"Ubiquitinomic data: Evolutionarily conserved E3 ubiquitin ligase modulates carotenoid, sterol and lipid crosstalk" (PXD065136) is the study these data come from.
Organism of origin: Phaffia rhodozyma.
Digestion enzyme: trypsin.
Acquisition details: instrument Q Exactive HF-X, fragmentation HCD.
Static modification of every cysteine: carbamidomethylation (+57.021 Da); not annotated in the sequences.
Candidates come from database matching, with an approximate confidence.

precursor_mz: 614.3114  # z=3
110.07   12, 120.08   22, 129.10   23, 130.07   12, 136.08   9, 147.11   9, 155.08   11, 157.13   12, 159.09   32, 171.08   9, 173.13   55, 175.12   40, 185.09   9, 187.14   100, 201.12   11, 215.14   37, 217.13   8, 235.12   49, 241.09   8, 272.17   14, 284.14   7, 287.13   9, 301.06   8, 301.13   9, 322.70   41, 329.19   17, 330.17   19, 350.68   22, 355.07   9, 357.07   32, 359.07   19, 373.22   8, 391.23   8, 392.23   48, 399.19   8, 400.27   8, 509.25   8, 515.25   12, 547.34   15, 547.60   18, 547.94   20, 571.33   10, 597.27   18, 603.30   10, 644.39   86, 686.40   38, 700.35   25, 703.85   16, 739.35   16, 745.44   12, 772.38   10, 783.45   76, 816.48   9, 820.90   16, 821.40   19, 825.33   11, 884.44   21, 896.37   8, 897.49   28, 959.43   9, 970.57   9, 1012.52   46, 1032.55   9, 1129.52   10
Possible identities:
1. SIPHMGWSEATPFKPR (prob. 99%)
PTMs: none; Chemical formula: C84H125N23O22S; Calculated mass: 1839.9090 Da; Share of listed intensity explained: 37%; Backbone bonds with an ion: 11 of 15; Residues the ladder does not order: S1-I2, M5-W7, S8-E9
What each peak is: y1 +R (175.12), y2 +P (272.17), y3 +K (400.27), y4 +F (547.34), y5 +P (644.39), y5++ (322.70), y6 +T (745.44), y6++ (373.22), y7 +A (816.48), y9 +SE (1032.55), y12++ +MGW (703.85), y13++ +H (772.38), y13+++ (515.25), y14++ +P (820.90), y14+++ (547.60), b2 +SI (201.12), a2 (173.13), internal-EATP (399.19), Imm-H (110.07), Imm-F (120.08), Imm-W (159.09), y14+++ isotope (547.94), y14++ isotope (821.40)
Probably co-isolated: TLDNPPFLGPR (2+, m/z 613.83): b2 (215.14), y3 (329.19), b3 (330.17), y6 (686.40), y7 (783.45), y8 (897.49), y9 (1012.52)